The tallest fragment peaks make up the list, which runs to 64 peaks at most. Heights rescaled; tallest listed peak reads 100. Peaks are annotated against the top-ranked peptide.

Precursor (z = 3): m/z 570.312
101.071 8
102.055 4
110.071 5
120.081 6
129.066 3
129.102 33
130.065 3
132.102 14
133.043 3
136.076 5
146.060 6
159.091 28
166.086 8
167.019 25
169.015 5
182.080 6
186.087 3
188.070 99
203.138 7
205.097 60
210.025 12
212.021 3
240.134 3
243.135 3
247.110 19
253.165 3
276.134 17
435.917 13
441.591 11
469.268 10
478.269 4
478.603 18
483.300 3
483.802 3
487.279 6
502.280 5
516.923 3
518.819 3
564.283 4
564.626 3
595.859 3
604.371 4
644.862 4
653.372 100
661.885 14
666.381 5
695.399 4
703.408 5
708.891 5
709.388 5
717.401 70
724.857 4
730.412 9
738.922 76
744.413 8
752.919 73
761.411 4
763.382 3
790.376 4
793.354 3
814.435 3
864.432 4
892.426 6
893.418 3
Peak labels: 101.071 immonium Q, 159.091 immonium W, 205.097 y1, 253.165 b2-NH3, 276.134 y2, 483.300 b9++, 483.802 b9++ M+1, 518.819 b10++, 595.859 b12++, 644.862 b13-NH3++, 653.372 b13++, 708.891 b14-NH3++, 709.388 b14-NH3++ M+1, 717.401 b14++, 744.413 b15-NH3++, 752.919 b15++
Proposed peptide: LRKAVGPSRAPGDQAW [probable]
Modifications: none | Cleavages seen: 6 of 15 | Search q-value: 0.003 | Protein: D-glutamate cyclase, mitochondrial (DGLUCY, Q7Z3D6) | Position in protein: 543-558 | Order not shown by the fragments: L1-R9, P11-G12

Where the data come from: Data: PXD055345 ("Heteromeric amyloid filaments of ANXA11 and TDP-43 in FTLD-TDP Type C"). Organism(s): Homo sapiens. Recorded for this sample: material: prefrontal cortex, sarkosyl-insoluble filament extract; clinical group: FTLD-TDP type C; extract: sarkosyl-insoluble, chymotrypsin digest; fraction: 1. Digestion enzyme: chymotrypsin. Fragmentation was carried out by HCD, with Q Exactive Plus as the instrument.